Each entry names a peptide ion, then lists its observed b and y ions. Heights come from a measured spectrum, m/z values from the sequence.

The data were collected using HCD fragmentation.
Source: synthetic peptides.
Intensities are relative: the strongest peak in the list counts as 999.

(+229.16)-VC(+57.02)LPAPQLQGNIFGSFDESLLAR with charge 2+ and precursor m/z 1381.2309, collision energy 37
	175.119 : 130 [y1]
	246.156 : 40 [y2]
	329.239 : 320 [b1]
	359.240 : 40 [y3]
	472.324 : 30 [y4]
	489.269 : 999 [b2]
	559.356 : 140 [y5]
	602.353 : 609 [b3]
	688.399 : 390 [y6]
	699.406 : 110 [b4]
	770.443 : 390 [b5]
	803.426 : 30 [y7]
	950.494 : 30 [y8]
	995.555 : 80 [b7]
	996.513 : 50 [y18++]
	1037.526 : 20 [y9]
	1094.548 : 90 [y10]
	1108.639 : 50 [b8]
	1236.697 : 30 [b9]
	1241.616 : 90 [y11]
	1354.700 : 30 [y12]
	1407.762 : 10 [b11]
	1468.743 : 20 [y13]
	1520.846 : 10 [b12]
	1525.765 : 60 [y14]
	1653.823 : 30 [y15]
	1667.914 : 10 [b13]
	1992.019 : 30 [y18]

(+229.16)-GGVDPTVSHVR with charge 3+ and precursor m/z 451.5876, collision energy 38
	175.119 : 160 [y1]
	206.127 : 50 [y3++]
	249.643 : 50 [y4++]
	274.187 : 80 [y2]
	287.192 : 30 [b1]
	299.177 : 10 [y5++]
	344.213 : 200 [b2]
	398.227 : 20 [y7++]
	411.246 : 100 [y3]
	443.282 : 270 [b3]
	498.278 : 440 [y4]
	558.308 : 999 [b4]
	597.347 : 290 [y5]
	655.361 : 30 [b5]
	698.394 : 160 [y6]
	756.409 : 50 [b6]
	795.447 : 40 [y7]

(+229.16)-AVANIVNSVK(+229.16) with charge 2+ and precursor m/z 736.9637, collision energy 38
	301.207 : 999 [b1]
	376.276 : 849 [y1]
	400.276 : 659 [b2]
	471.313 : 420 [b3]
	475.344 : 210 [y2]
	562.376 : 300 [y3]
	585.356 : 799 [b4]
	676.419 : 500 [y4]
	698.440 : 539 [b5]
	775.488 : 430 [y5]
	797.508 : 290 [b6]
	888.572 : 100 [y6]
	911.551 : 120 [b7]
	998.583 : 110 [b8]
	1002.615 : 140 [y7]
	1073.652 : 230 [y8]
	1097.652 : 50 [b9]
	1172.720 : 80 [y9]

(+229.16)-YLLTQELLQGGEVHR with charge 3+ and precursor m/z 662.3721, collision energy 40
	175.119 : 949 [y1]
	312.178 : 130 [y2]
	393.234 : 370 [b1]
	411.246 : 230 [y3]
	506.318 : 719 [b2]
	597.310 : 150 [y5]
	619.402 : 999 [b3]
	654.332 : 699 [y6]
	720.449 : 390 [b4]
	782.390 : 549 [y7]
	848.508 : 390 [b5]
	895.474 : 380 [y8]
	977.551 : 759 [b6]
	1008.559 : 90 [y9]
	1090.635 : 70 [b7]

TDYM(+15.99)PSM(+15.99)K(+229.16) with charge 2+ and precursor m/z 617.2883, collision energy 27
	217.082 : 40 [b2]
	354.202 : 150 [y4++]
	376.276 : 60 [y1]
	380.145 : 280 [b3]
	427.719 : 160 [y5++]
	509.251 : 150 [y6++]
	523.311 : 40 [y2]
	527.181 : 410 [b4]
	610.343 : 50 [y3]
	707.396 : 999 [y4]
	854.431 : 30 [y5]